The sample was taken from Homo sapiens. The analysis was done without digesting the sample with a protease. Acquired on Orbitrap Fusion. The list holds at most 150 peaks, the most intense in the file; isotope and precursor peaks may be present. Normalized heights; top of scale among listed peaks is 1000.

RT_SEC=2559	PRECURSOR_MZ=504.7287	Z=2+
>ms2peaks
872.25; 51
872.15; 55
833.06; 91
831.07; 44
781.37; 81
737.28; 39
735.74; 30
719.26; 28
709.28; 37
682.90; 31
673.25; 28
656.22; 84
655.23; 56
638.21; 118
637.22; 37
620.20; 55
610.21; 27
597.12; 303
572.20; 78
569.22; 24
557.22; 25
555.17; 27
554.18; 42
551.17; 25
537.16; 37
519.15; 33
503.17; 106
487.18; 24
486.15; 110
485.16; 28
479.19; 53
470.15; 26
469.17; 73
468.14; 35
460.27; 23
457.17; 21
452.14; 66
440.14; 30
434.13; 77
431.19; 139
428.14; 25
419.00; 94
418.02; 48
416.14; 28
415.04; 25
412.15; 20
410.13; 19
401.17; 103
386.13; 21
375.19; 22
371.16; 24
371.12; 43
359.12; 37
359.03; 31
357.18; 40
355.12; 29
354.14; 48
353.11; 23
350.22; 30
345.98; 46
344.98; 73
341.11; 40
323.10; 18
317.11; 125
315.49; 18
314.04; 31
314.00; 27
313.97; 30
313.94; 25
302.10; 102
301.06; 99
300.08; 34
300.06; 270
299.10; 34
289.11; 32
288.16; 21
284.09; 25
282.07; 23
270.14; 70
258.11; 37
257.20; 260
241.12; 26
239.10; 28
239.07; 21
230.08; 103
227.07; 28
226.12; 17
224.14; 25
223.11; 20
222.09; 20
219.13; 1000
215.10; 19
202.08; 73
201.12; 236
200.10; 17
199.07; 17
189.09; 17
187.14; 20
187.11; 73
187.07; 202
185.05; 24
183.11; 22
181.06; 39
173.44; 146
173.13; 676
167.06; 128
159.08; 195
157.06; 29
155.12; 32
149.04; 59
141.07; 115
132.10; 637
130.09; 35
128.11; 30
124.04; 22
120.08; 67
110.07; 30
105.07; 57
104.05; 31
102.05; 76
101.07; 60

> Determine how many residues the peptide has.
Residue count: 10.

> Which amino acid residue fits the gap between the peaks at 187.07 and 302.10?
The observed gap, 115.03, agrees with the residue mass of aspartate (D), 115.03.

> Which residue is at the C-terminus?
Leucine or isoleucine, written L/I.

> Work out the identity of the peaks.
132.10 = y1 | 219.13 = y2 | 187.07 = b2 | 302.10 = b3 | 416.14 = b4 | 201.12 = y2-H2O | 284.09 = b3-H2O | 485.16 = b5-H2O | 486.15 = b5-NH3 | 572.20 = b6-H2O | 673.25 = b7-H2O | 159.08 = a2 | 270.14 = internal STV-H2O | 288.16 = internal STV | 289.11 = internal NSS | 299.10 = internal DNS-H2O | 317.11 = internal DNS | 341.11 = internal EDN-H2O | 359.12 = internal EDN | 375.19 = internal SSTV | 102.05 = imm(E)

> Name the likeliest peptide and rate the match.
GEDNSSTVSI (0.98)